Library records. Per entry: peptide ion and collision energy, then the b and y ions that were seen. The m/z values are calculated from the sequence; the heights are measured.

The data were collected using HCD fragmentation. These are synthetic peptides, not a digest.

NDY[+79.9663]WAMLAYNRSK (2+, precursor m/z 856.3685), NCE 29
-----
147.11   5 = y1
230.08   24 = b2
234.14   7 = y2
390.25   5 = y3
473.11   75 = b3
504.29   23 = y4
659.19   27 = b4
667.35   51 = y5
730.22   51 = b5
738.39   100 = y6
741.83   25 = y11^2+
799.35   18 = y12^2+
851.47   77 = y7
861.26   20 = b6
974.35   15 = b7
982.51   80 = y8
1045.38   5 = b8
1053.55   71 = y9
1239.63   47 = y10
1482.66   5 = y11
-----

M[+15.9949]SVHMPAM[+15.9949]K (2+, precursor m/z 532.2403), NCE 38
-----
147.11   48 = y1
235.07   42 = b2
294.15   29 = y2
334.14   43 = b3
365.19   14 = y3
365.67   25 = y6^2+
385.67   9 = b7^2+
458.72   5 = y8^2+
462.24   100 = y4
471.20   57 = b4
593.28   37 = y5
602.24   45 = b5
730.34   21 = y6
770.33   29 = b7
829.41   6 = y7
-----

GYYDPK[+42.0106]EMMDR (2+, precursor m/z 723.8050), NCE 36
-----
175.12   20 = y1
221.09   11 = b2
290.15   3 = y2
384.16   1 = b3
421.19   5 = y3
426.19   1 = y6^2+
474.72   33 = y7^2+
552.23   15 = y4
681.27   23 = y5
851.38   18 = y6
948.43   100 = y7
1063.45   15 = y8
1226.52   6 = y9
-----

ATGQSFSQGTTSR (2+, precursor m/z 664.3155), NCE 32
-----
173.09   33 = b2
175.12   7 = y1
262.15   7 = y2
358.17   8 = b4
363.20   11 = y3
368.68   1 = y7^2+
442.22   1 = y8^2+
445.20   4 = b5
464.25   8 = y4
485.73   1 = y9^2+
521.27   48 = y5
549.76   2 = y10^2+
578.27   2 = y11^2+
592.27   2 = b6
628.80   3 = y12^2+
649.33   27 = y6
736.36   84 = y7
883.43   56 = y8
970.46   100 = y9
1098.52   6 = y10
1155.54   23 = y11
-----

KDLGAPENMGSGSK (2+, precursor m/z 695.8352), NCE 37
-----
147.11   12 = y1
234.14   8 = y2
244.13   33 = b2
291.17   11 = y3
357.21   11 = b3
378.20   15 = y4
414.23   3 = b4
435.22   34 = y5
453.70   6 = y9^2+
485.27   17 = b5
566.26   21 = y6
680.30   24 = y7
711.37   2 = b7
809.35   9 = y8
825.41   3 = b8
906.40   100 = y9
977.44   12 = y10
1034.46   25 = y11
1147.54   11 = y12
1262.57   8 = y13
-----

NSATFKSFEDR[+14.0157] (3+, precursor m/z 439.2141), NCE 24
-----
189.13   18 = y1
202.08   30 = b2
273.12   8 = b3
290.64   2 = y4^2+
304.16   18 = y2
334.16   3 = y5^2+
398.20   34 = y6^2+
433.20   61 = y3
471.74   50 = y7^2+
522.26   98 = y8^2+
557.78   100 = y9^2+
580.27   16 = y4
601.30   71 = y10^2+
667.30   65 = y5
795.40   16 = y6
942.47   3 = y7
-----

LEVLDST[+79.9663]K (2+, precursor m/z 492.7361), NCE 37
-----
147.11   11 = y1
243.13   100 = b2
328.13   2 = y2
342.20   8 = b3
415.16   7 = y3
530.19   16 = y4
643.27   18 = y5
742.34   20 = y6
871.38   4 = y7
-----